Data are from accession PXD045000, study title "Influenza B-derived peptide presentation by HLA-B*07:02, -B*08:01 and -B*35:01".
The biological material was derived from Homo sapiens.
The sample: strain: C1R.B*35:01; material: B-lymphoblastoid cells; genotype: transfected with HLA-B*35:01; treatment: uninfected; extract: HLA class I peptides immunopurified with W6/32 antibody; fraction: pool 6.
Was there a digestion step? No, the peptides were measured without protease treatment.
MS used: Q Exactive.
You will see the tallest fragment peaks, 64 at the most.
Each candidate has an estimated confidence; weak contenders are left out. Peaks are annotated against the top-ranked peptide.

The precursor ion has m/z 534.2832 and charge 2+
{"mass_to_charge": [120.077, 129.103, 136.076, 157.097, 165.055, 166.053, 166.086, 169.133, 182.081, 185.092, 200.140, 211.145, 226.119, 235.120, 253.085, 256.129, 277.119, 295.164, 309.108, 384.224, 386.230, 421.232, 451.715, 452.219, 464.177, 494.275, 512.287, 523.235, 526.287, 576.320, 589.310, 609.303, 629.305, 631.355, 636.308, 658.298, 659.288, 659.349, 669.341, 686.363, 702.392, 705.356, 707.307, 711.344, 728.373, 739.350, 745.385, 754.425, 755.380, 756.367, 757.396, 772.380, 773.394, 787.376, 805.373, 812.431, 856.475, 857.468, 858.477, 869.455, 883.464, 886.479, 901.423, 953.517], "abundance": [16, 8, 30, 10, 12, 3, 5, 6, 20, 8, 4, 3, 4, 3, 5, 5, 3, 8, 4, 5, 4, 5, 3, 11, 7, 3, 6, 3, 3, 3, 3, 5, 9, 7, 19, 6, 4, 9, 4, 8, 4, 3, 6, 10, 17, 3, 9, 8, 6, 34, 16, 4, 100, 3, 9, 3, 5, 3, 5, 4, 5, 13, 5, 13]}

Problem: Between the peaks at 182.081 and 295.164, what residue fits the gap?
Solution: The residue mass of leucine or isoleucine (L/I) is 113.084, which matches the gap of 113.083.

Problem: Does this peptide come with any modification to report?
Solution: Nope.

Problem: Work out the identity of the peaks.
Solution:
  182.081 y1
  295.164 y2
  812.431 y6
  883.464 y7
  185.092 b2
  256.129 b3
  384.224 b4
  512.287 b5
  659.349 b6
  773.394 b7
  886.479 b8
  494.275 b5-H2O
  755.380 b7-H2O
  756.367 b7-NH3
  869.455 b8-NH3
  157.097 a2
  631.355 a6
  200.140 internal AK
  686.363 internal PAKQFN
  136.076 Imm-Y

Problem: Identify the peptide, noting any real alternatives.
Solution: SPAKQFNIY [99%]

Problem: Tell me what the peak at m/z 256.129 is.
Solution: m/z 256.129, ion b3, the first 3 residues (SPA), charge 1+.

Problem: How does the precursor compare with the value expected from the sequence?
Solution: The computed m/z is 534.2796; the error is therefore +6.6 ppm.